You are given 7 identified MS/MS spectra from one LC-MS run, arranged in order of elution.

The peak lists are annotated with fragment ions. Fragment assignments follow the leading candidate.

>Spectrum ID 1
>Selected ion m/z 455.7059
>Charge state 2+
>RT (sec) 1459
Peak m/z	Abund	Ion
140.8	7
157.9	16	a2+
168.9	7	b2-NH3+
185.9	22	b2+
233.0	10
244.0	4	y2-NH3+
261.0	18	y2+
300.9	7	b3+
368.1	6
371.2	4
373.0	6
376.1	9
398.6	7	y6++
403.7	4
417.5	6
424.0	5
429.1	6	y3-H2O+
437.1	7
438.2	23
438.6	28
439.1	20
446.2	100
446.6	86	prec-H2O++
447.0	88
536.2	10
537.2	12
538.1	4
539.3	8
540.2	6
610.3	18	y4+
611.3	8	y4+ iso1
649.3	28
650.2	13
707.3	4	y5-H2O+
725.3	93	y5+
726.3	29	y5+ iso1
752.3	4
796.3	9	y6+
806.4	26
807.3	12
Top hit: NADYWNK (0.99)
Theoretical neutral mass: 909.3981 Da | Explained intensity: 43% | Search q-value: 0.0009

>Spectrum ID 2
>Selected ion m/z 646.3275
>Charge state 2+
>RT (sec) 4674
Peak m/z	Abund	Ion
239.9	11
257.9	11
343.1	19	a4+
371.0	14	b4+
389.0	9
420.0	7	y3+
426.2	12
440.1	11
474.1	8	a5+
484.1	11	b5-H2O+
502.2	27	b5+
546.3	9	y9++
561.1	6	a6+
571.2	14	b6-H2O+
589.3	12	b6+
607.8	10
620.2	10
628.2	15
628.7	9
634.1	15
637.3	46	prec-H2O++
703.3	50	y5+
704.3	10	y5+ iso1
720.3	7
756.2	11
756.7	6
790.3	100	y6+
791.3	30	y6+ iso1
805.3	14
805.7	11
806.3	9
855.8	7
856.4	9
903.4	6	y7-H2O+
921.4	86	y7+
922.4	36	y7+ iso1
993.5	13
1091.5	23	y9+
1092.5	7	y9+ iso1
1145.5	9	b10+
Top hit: LSGLMSPWC(+57.02)LK (0.99)
Theoretical neutral mass: 1290.6465 Da | Explained intensity: 73% | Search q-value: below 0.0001

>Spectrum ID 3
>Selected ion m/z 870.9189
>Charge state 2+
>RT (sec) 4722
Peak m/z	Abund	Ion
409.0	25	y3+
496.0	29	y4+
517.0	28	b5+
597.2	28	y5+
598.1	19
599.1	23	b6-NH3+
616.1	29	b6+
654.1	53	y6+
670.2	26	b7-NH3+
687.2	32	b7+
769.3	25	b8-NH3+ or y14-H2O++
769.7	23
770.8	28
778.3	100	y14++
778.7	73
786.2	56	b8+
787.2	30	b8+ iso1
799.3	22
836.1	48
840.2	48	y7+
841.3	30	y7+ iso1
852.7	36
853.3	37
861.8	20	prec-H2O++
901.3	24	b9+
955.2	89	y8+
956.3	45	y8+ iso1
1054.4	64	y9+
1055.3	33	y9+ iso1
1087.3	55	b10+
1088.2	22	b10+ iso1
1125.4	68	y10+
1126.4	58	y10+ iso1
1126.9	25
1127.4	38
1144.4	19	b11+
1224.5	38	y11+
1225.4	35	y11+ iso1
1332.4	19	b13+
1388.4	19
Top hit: ANPAYVAVDWGTSSFR (0.99)
Theoretical neutral mass: 1739.8267 Da | Explained intensity: 76% | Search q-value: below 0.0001

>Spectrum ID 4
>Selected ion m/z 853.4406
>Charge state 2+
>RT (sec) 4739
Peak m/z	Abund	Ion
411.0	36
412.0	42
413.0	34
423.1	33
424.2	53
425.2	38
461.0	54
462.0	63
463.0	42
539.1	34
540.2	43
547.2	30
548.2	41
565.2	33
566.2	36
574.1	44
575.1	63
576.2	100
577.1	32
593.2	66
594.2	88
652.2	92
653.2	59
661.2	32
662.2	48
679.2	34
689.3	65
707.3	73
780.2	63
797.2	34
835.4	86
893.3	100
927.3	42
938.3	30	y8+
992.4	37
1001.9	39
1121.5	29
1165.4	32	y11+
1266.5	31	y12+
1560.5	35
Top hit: AVVAVTGAVDFVTDGER (0.90)
Theoretical neutral mass: 1704.8683 Da | Explained intensity: 5% | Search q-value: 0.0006

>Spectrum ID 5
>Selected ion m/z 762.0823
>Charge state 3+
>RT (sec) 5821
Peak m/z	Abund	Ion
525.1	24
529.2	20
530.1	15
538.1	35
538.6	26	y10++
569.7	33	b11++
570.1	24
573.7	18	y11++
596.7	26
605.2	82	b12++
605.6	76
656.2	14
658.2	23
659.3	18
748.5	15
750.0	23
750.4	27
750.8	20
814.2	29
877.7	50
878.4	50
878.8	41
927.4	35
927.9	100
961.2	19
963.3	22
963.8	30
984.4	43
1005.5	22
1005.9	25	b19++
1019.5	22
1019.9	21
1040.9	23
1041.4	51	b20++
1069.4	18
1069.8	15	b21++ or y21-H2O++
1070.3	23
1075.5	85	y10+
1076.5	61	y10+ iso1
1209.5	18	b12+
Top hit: QRPDVIISTGAAPGLFC(+57.02)LLAGK (0.90)
Theoretical neutral mass: 2283.2409 Da | Explained intensity: 31% | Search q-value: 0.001

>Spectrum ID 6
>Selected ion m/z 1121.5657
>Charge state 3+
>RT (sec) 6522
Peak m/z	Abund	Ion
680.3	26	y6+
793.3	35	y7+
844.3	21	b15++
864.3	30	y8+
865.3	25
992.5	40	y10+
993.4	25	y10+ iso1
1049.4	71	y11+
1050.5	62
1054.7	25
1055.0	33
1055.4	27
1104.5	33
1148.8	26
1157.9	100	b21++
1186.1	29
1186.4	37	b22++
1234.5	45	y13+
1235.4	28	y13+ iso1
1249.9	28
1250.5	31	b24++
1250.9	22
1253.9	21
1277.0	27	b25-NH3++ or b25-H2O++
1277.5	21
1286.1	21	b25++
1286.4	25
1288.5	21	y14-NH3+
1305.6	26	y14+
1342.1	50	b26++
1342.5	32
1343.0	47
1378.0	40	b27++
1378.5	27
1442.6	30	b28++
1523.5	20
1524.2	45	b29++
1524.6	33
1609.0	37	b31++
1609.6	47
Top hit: NLFTGWKDPDLTELGIQEANAGGAALAEYGIK (0.90)
Theoretical neutral mass: 3361.6830 Da | Explained intensity: 57% | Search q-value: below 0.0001

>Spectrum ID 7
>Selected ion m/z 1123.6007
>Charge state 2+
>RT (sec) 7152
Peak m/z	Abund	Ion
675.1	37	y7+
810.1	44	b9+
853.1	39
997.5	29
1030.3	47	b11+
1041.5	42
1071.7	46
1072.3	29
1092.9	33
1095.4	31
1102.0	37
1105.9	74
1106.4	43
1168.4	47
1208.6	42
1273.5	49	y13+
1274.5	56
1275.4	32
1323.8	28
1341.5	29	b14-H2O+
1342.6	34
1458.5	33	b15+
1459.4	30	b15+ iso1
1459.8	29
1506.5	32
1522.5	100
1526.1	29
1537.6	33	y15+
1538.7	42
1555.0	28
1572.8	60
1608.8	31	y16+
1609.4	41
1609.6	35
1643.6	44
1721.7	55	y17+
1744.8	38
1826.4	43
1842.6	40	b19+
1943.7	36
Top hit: (-17.03)-QADGAVLATYGETVVLATVVSAK (0.90)
Theoretical neutral mass: 2245.1842 Da | Explained intensity: 26% | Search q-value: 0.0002

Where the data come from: The sample under study is from Rhizobium cf. leguminosarum. Whole-cell lysates in SDS buffer, acetone precipitation, urea/thiourea resuspension, TCEP reduction, chloroacetamide alkylation, overnight trypsin digestion, C18 StageTip cleanup; label-free DDA on LTQ Orbitrap Elite. Recorded for this sample: material: whole cell lysate; treatment: sulfoquinovose. The peptides come from proteins digested with trypsin. Precursors were fragmented using CID; instrument: LTQ Orbitrap Elite. Fragment tolerance: 0.5 m/z.